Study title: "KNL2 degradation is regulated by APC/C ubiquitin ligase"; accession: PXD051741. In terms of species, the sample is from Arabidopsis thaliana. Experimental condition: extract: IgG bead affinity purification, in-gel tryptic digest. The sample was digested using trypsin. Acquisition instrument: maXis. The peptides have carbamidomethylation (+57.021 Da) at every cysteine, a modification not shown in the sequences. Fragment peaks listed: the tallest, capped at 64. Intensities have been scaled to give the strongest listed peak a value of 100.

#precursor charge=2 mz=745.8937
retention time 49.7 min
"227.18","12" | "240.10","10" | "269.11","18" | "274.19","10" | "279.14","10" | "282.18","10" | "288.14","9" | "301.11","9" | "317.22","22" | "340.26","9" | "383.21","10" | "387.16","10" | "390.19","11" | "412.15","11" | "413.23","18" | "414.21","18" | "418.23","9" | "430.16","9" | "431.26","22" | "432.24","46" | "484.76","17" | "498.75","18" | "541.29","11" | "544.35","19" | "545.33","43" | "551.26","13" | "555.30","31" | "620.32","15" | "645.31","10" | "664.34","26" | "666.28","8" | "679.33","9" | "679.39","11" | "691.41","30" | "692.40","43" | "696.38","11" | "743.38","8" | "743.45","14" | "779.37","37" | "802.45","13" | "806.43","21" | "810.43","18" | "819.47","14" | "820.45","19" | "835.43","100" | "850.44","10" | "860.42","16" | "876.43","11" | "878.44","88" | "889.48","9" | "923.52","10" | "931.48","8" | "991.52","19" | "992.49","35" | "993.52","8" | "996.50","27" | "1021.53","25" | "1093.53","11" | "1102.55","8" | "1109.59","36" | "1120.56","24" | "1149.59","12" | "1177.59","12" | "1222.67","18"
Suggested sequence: KHFPSVNWLISY, probability 99%
Chemical formula: C73H103N17O17; Precursor error: +0.7 ppm; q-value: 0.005; Neutral mass: 1489.773 Da; Order not fixed by the main ion series: K1-F3, P4-V6, S11-Y12
Annotation:
"227.18","12" "none" | "240.10","10" "none" | "269.11","18" "y2" | "274.19","10" "none" | "279.14","10" "none" | "282.18","10" "none" | "288.14","9" "none" | "301.11","9" "none" | "317.22","22" "none" | "340.26","9" "none" | "383.21","10" "none" | "387.16","10" "none" | "390.19","11" "none" | "412.15","11" "none" | "413.23","18" "b3" | "414.21","18" "none" | "418.23","9" "none" | "430.16","9" "none" | "431.26","22" "none" | "432.24","46" "none" | "484.76","17" "none" | "498.75","18" "b8(2+)" | "541.29","11" "none" | "544.35","19" "none" | "545.33","43" "none" | "551.26","13" "none" | "555.30","31" "b9(2+)" | "620.32","15" "none" | "645.31","10" "none" | "664.34","26" "none" | "666.28","8" "none" | "679.33","9" "none" | "679.39","11" "none" | "691.41","30" "none" | "692.40","43" "none" | "696.38","11" "b6" | "743.38","8" "none" | "743.45","14" "none" | "779.37","37" "none" | "802.45","13" "none" | "806.43","21" "none" | "810.43","18" "b7" | "819.47","14" "none" | "820.45","19" "none" | "835.43","100" "none" | "850.44","10" "none" | "860.42","16" "none" | "876.43","11" "none" | "878.44","88" "none" | "889.48","9" "none" | "923.52","10" "none" | "931.48","8" "none" | "991.52","19" "none" | "992.49","35" "none" | "993.52","8" "none" | "996.50","27" "b8" | "1021.53","25" "none" | "1093.53","11" "none" | "1102.55","8" "none" | "1109.59","36" "b9" | "1120.56","24" "none" | "1149.59","12" "none" | "1177.59","12" "none" | "1222.67","18" "b10"